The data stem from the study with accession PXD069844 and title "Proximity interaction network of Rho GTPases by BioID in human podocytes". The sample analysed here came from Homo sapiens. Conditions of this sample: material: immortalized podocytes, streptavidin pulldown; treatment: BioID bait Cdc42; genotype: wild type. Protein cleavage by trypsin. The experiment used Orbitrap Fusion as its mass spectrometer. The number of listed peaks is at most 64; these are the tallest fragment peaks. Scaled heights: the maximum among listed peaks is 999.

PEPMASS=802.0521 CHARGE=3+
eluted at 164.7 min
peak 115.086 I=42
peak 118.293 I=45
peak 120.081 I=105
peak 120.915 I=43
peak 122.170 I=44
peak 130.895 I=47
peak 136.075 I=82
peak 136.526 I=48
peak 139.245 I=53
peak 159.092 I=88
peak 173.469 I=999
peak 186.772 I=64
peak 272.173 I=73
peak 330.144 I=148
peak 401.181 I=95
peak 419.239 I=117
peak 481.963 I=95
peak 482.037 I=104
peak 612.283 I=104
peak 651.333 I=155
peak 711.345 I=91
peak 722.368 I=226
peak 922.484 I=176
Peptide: (-17.03)-QFAAQTVGNTYGNFSLATMFPR - highly likely, 90%
Molecular formula: C109H158N28O32S | Theoretical neutral mass: 2403.1318 Da | Error: +1.1 ppm | Intensity explained: 45% | Cleavages seen: 7 of 21 | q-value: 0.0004 | Protein match: UBX domain-containing protein 4 (UBXN4, Q92575) | Protein's organism: Homo sapiens | Order taken from the database: Q1-A3, Q5-F14, S15-L16, T18-M19, P21-R22
Fragment assignments: 272.17 -> y2, 419.24 -> y3, 651.33 -> y5, 722.37 -> y6, 922.48 -> y8, 330.14 -> b3, 401.18 -> b4, 612.28 -> b6-18, 711.35 -> b7-18, 120.08 -> immonium F, 136.08 -> immonium Y